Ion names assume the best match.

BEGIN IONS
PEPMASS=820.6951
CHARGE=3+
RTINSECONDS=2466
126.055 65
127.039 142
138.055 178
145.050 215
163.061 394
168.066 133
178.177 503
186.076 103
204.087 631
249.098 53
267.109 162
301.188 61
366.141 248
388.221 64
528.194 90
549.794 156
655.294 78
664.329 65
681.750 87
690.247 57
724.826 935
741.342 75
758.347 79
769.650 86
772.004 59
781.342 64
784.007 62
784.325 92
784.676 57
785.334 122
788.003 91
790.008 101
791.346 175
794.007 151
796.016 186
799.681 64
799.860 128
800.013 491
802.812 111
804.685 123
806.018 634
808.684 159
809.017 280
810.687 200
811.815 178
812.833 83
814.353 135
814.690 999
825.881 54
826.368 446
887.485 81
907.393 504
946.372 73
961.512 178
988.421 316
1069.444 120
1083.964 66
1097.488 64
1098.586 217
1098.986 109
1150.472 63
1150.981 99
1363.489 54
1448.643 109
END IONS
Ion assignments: 249.10 [b2-18], 267.11 [b2], 301.19 [y3], 388.22 [y4], 549.79 [y11^2], 681.75 [b13^2], 814.69 [precursor-18^3], 887.49 [y9], 1097.49 [y22^2], 1098.59 [y11]
Suggested sequence: EHANIDAQSGSQAPNPSTTISPGK with an iron(III) ion in place of three protons (+52.911 Da); the site is not settled - about even
Neutral mass: 2459.063 Da

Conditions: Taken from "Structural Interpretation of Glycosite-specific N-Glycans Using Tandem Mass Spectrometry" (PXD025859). Sample details: organism: Mus musculus; material: brain; treatment: hexosaminidase. Protein cleavage by trypsin. Data were collected with HCD fragmentation on Orbitrap Fusion Lumos.